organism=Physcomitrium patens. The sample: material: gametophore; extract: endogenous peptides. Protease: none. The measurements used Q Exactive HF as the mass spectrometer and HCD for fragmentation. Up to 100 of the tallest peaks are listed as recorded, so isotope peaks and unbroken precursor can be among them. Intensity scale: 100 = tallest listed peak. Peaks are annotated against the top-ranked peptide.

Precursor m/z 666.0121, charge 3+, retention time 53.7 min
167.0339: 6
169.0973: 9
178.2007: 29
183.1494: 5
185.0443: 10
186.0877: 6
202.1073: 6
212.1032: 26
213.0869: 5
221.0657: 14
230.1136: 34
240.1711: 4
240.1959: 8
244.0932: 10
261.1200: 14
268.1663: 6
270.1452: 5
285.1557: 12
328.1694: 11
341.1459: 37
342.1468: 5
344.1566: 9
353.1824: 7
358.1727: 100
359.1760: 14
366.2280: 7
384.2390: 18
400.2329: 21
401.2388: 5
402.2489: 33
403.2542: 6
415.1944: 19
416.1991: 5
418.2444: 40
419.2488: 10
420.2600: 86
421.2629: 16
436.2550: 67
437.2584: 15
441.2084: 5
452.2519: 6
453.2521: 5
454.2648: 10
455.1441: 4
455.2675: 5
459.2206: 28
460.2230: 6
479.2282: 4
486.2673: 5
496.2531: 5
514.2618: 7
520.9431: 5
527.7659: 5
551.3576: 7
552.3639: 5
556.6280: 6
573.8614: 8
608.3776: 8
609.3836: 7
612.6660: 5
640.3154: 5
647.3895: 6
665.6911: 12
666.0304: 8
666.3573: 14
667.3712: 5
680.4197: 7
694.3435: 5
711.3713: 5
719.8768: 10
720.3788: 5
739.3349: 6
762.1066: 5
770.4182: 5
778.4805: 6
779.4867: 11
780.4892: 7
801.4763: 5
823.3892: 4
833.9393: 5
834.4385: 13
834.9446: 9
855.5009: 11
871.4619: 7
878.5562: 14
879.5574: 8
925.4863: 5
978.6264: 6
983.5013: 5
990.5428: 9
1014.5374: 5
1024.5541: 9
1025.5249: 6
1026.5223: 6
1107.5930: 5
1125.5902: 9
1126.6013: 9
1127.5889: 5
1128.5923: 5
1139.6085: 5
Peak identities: y2 = 261.1200, y3 = 358.1727, y4 = 459.2206, y8 = 871.4619, y11 = 1127.5889, b2 = 230.1136, b3 = 344.1566, b4 = 415.1944, b5 = 514.2618, b10 = 983.5013, b15++ = 719.8768, b19++ = 925.4863, y2-NH3 = 244.0932, y3-NH3 = 341.1459, y4-H2O = 441.2084, b2-H2O = 212.1032, b2-NH3 = 213.0869, b5-H2O = 496.2531, b8-NH3 = 739.3349, a5 = 486.2673, int(NAV) = 285.1557, y3-NH3 iso1 = 342.1468, y3 iso1 = 359.1760, b4 iso1 = 416.1991, y4 iso1 = 460.2230, b15++ iso1 = 720.3788, y11 iso1 = 1128.5923
ID: TQNAVGNALNAAKNAVTPNQ
Confidence: confident, 99%
Lower-ranked matches: -
Mods: none
Precursor mass error: +0.6 ppm
Protein's organism: Physcomitrium patens
Observed mass: 1995.014 Da